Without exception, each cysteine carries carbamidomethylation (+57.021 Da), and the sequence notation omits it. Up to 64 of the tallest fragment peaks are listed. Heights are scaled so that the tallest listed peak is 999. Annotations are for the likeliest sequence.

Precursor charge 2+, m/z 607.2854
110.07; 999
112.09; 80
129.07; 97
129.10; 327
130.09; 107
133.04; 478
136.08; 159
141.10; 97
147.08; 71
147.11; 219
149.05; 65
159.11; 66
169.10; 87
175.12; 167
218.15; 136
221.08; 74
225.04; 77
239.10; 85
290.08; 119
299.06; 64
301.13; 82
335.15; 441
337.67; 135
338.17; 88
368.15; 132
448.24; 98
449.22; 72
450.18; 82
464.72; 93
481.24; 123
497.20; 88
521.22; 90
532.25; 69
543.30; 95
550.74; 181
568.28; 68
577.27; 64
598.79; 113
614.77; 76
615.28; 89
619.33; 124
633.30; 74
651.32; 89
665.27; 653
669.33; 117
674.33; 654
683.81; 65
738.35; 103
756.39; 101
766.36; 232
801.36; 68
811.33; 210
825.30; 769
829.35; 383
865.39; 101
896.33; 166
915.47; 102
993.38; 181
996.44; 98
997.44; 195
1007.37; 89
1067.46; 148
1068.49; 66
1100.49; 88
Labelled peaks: 110.07 immonium H; 129.10 y1-H2O; 130.09 y1-NH3; 147.11 y1; 218.15 y2; 464.72 y9++; 550.74 y11++; 619.33 y6; 756.39 y7; 865.39 b9; 1067.46 b11; 1100.49 y11
Likeliest peptide: IGDGDHGVNMAK
ID confidence: 99%
Elemental formula: C49H80N16O18S
Calculated monoisotopic mass: 1212.5557 Da
Cleavages seen: 7 of 11
Measured neutral mass: 1212.556 Da
Residues the ladder does not order: G2-D3, G4-D5, G7-N9

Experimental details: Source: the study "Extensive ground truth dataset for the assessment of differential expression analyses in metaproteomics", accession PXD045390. For digestion, trypsin was used. Run on Orbitrap Exploris 480, fragmented with HCD.